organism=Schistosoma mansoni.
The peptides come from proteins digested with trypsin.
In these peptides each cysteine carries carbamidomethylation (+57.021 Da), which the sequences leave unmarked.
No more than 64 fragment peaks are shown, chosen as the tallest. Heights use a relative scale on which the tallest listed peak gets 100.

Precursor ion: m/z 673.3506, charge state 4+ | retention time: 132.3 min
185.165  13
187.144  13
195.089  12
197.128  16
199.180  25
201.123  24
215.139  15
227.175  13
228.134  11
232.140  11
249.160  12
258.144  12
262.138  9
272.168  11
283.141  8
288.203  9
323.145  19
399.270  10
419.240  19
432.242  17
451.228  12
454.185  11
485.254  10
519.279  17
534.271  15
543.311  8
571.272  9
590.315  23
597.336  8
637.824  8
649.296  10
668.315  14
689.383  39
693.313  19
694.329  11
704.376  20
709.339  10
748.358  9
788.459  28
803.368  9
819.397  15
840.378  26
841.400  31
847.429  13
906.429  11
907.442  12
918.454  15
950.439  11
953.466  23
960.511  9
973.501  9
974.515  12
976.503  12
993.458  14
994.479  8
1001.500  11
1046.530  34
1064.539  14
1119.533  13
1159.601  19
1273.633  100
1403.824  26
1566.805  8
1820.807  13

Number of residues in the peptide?
The peptide has 24 residues.

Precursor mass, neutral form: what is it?
First m/z − 1.00728, then × 4: 2689.373 Da.

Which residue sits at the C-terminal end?
R = arginine.

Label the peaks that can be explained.
1273.633 = b11, 1046.530 = b9, 419.240 = y3, 1159.601 = b10, 534.271 = y4, 918.454 = b8, 819.397 = y7, 993.458 = y9, 668.315 = b6, 258.144 = SGL internal, 272.168 = y2, 906.429 = y8, 649.296 = y5, 1566.805 = b14-H2O

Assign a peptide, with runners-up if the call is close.
GRNPNEIHQLNPLTLSSGLDDFPR
P(correct): 0.90
Alternatives: none